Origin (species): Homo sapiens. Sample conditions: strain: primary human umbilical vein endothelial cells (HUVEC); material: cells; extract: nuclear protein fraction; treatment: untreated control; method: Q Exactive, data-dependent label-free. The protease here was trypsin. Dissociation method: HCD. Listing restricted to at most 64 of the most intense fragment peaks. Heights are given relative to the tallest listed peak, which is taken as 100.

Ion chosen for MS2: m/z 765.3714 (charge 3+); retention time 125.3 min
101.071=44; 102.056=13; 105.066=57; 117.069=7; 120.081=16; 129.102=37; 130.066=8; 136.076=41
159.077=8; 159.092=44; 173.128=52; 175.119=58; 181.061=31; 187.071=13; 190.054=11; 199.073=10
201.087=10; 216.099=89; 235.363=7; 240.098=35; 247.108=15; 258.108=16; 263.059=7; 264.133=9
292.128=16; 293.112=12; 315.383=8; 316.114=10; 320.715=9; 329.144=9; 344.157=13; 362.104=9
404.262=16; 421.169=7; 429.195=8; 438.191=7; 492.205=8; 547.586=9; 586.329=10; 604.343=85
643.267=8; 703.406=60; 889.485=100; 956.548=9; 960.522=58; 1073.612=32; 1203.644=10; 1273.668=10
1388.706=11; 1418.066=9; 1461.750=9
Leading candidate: SQQYEQAADAELAWVAETKR [confident]
Mods: none
Monoisotopic mass: 2293.0975 Da
Mass error: -2.2 ppm
Intensity explained: 71%
Protein match: Microtubule-actin cross-linking factor 1, isoforms 6/7 (MACF1, O94854)
Organism: Homo sapiens
Precursor neutral mass: 2293.092 Da
Order not fixed by the main ion series: S1-Q2, Y4-A8, A10-E11, A16-E17, T18-K19
Labelled peaks: 101.07 -> imm Q | 102.06 -> imm E | 136.08 -> imm Y | 159.08 -> internal-AD-CO | 159.09 -> imm W | 175.12 -> y1 | 187.07 -> internal-AD | 199.07 -> b2-NH3 | 201.09 -> internal-AE | 216.10 -> b2 | 240.10 -> internal-EQ-H2O | 258.11 -> internal-EQ | 264.13 -> internal-QY-CO | 292.13 -> internal-QY | 293.11 -> internal-YE | 316.11 -> internal-DAE | 329.14 -> internal-EQA | 344.16 -> b3 | 404.26 -> y3 | 421.17 -> internal-QYE | 429.20 -> internal-DAEL | 586.33 -> y5-H2O | 604.34 -> y5 | 703.41 -> y6 | 889.49 -> y7 | 960.52 -> y8 | 1073.61 -> y9 | 1273.67 -> y11 | 1388.71 -> y12